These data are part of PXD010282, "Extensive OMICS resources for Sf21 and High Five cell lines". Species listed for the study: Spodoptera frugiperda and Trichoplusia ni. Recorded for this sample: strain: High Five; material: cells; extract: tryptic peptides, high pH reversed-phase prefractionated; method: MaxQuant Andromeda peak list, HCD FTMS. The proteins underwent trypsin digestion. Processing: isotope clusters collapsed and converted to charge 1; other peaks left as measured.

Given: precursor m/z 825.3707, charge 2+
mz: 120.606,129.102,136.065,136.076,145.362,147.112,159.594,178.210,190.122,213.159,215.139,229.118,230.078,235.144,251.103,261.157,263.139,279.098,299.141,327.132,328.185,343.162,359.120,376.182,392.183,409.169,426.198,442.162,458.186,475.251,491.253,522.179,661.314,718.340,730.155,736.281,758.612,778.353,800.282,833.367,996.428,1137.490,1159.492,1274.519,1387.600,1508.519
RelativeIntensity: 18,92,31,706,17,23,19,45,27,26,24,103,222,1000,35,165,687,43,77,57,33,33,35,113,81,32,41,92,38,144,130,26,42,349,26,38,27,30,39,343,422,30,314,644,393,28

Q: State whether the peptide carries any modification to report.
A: No modification to report.

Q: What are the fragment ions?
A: 147.112: y1 +K, 261.157: y2 +N, 376.182: y3 +D, 475.251: y4 +V, 661.314: y6 +GE, 718.340: y7 +G, 833.367: y8 +D, 996.428: y9 +Y, 1159.492: y10 +Y, 1274.519: y11 +D, 1387.600: y12 +I, 263.139: b2 +YV, 491.253: b4 +ID, 129.102: y1-H2O, 235.144: a2, 213.159: internal VI, 229.118: internal ID, 230.078: internal DN, 251.103: internal DY-CO, 279.098: internal DY, 299.141: internal YY-CO, 327.132: internal YY, 328.185: internal VID, 343.162: internal GGEV, 359.120: internal DGGE, 392.183: internal IDY, 442.162: internal DYY, 458.186: internal EVDN, 136.076: imm. Y

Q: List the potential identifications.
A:
#1 YVIDYYDGGEVDNK (almost certain)

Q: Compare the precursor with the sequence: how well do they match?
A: Calc. m/z 825.3701, error +0.7 ppm.

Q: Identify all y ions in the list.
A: y1, y2, y3, y4, y6, y7, y8, y9, y10, y11 and y12.

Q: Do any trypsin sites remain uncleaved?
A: No missed cleavages.